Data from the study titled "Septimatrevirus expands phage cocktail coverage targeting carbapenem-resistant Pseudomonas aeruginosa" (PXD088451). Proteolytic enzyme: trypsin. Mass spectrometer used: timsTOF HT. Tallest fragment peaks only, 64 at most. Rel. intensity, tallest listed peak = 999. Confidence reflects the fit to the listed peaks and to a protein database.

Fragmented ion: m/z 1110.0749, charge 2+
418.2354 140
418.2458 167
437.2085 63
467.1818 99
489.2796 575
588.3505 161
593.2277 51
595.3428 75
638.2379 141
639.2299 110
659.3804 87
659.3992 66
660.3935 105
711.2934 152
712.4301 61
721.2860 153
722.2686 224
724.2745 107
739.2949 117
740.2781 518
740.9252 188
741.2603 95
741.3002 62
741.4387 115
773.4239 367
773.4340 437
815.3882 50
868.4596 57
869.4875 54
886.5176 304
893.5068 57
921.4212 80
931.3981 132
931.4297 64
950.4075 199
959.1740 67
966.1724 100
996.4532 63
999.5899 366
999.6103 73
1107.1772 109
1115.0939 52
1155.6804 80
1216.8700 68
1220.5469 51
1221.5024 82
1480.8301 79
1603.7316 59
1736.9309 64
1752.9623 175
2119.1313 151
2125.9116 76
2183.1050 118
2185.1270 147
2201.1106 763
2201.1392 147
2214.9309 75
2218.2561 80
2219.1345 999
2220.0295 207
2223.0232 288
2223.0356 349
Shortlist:
#1 ITC[Trioxidation]TNGTPIDGVLINAVASVGR	85%
#2 anything else	15%
PTMs: trioxidation on C3
Molecular formula: C92H159N27O34S
Error: +4.0 ppm
From protein: Tail fiber protein (A0A6M4B9N9)
Protein positions: 110-131
Precursor neutral mass: 2218.135 Da
Marked peaks:
mz,ion
418.2458,y4
467.1818,b4
489.2796,y5
588.3505,y6
595.3428,int. PIDGVL
638.2379,b6
659.3804,y7
711.2934,a7
721.2860,b7-18
722.2686,b7-17
739.2949,b7
740.9252,y15^2
773.4239,y8
868.4596,y18-17^2
869.4875,y9-17
886.5176,y9
931.4297,b9-18
999.5899,y10
1155.6804,y12
1220.5469,b12
1480.8301,y15
1752.9623,y18
2219.1345,parent